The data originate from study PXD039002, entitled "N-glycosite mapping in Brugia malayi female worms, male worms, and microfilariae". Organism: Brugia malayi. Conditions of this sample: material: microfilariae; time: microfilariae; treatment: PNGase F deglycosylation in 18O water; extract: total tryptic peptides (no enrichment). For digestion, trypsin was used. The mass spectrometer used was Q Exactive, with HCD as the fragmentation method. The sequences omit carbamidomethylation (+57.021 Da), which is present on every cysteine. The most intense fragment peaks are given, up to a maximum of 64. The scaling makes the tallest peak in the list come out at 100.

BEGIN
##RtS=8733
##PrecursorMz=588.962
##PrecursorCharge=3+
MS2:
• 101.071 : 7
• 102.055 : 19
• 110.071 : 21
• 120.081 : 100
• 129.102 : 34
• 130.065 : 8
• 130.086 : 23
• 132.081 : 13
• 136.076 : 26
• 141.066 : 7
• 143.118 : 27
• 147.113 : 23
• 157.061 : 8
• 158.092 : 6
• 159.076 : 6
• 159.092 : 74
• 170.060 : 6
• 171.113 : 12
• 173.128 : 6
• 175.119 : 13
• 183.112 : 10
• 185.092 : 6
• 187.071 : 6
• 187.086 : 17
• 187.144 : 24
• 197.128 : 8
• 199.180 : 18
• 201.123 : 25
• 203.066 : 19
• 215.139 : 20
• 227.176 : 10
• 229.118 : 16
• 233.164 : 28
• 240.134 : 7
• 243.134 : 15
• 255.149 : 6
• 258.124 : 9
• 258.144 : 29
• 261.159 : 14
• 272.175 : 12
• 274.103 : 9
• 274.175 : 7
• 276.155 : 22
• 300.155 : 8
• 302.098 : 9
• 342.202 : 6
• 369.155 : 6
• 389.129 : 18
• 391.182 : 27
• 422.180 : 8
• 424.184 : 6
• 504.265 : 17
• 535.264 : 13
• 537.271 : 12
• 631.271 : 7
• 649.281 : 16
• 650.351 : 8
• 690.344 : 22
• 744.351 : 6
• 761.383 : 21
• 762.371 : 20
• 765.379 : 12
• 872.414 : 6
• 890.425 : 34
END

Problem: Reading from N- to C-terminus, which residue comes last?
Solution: It is lysine (K).

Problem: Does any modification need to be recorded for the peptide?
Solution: The answer is no.

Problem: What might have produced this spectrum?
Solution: LFSDADIIEAWIDEK 99%

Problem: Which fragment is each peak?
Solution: 147.11 [y(1)], 276.16 [y(2)], 391.18 [y(3)], 504.27 [y(4)], 690.34 [y(5)], 761.38 [y(6)], 890.43 [y(7)], 261.16 [b(2)], 649.28 [b(6)], 762.37 [b(7)], 129.10 [y(1)-H2O], 130.09 [y(1)-NH3], 258.14 [y(2)-H2O], 872.41 [y(7)-H2O], 631.27 [b(6)-H2O], 744.35 [b(7)-H2O], 233.16 [a(2)], 159.08 [int(DA-CO)], 187.07 [int(DA)], 199.18 [int(II-CO)], 201.12 [int(DI-CO)], 203.07 [int(SD)], 215.14 [int(IE-CO)], 227.18 [int(II)], 229.12 [int(DI)], 243.13 [int(IE)], 258.12 [int(AW)], 274.10 [int(SDA)], 300.16 [int(ADI)], 302.10 [int(DAD)], 342.20 [int(DII)], 389.13 [int(SDAD)], 102.06 [imm E], 120.08 [imm F], 159.09 [imm W]